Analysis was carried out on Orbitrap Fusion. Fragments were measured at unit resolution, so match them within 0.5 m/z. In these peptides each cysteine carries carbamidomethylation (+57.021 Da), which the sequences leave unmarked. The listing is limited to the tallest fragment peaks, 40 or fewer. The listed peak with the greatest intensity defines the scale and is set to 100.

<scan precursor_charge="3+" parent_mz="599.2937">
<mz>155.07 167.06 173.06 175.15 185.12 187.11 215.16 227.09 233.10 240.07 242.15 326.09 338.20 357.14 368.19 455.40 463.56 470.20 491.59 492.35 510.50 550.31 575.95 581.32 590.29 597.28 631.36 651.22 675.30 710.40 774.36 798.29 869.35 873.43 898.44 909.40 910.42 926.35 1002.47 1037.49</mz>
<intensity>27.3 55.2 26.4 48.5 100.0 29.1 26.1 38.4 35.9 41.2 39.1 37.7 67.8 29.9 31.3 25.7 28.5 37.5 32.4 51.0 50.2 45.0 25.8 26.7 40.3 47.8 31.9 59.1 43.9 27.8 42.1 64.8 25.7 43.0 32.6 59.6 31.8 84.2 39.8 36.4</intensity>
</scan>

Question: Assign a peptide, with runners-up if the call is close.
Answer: EMEQQLQSSHQLTAR[+10.0083]
Conf.: confident, 99%
Lower-ranked matches: -

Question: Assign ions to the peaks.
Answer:
y1-H2O 167.06
y1 185.12
a2 233.10
y3 357.14
y6++ 368.19
y8++ 455.40
y4 470.20
y10++ 575.95
y5-NH3 581.32
b7-H2O 869.35
y8 909.40
y8 13C 910.42
y9 1037.49

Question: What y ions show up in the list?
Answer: y1, y3, y4, y6, y8, y9 and y10.

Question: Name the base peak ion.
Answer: Ion: y1. m/z: 185.12. Corresponds to the last residue (R), charge 1+.